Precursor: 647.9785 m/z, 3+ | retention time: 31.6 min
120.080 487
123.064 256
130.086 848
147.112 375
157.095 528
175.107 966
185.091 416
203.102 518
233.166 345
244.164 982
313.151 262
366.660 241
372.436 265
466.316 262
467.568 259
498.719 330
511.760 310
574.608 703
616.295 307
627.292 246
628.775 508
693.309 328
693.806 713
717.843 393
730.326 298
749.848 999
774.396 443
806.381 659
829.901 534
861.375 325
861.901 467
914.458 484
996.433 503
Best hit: TTQLLEM(ox)IHENEENPK - 99%
PTMs: oxidation on M7; Theoretical neutral mass: 1940.9150 Da; Precursor mass error: -0.7 ppm; Matched intensity: 59%; Bonds covered: 10 of 15; Protein: tRNA (cytosine(34)-C(5))-methyltransferase (nsun-2, Q9BL15); Position in protein: 184-199; Species: Caenorhabditis elegans; Residues whose order the peaks leave open: M7-I8, H9-E10, E12-N14
Peak labels:
  130.086 y1-NH3
  147.112 y1
  175.107 a2
  185.091 b2-H2O
  203.102 b2
  244.164 y2
  313.151 b3-H2O
  498.719 y8++
  616.295 y5
  628.775 y10++
  693.309 y11++
  717.843 y12-CH4SO++
  730.326 y6
  749.848 y12++
  806.381 y13++
  861.901 y14-NH3++
  996.433 y8

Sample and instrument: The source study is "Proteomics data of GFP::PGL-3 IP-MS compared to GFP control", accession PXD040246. The biological material was derived from Caenorhabditis elegans. The peptides come from proteins digested with trypsin. Fragmentation: HCD; instrument: Orbitrap Exploris 480.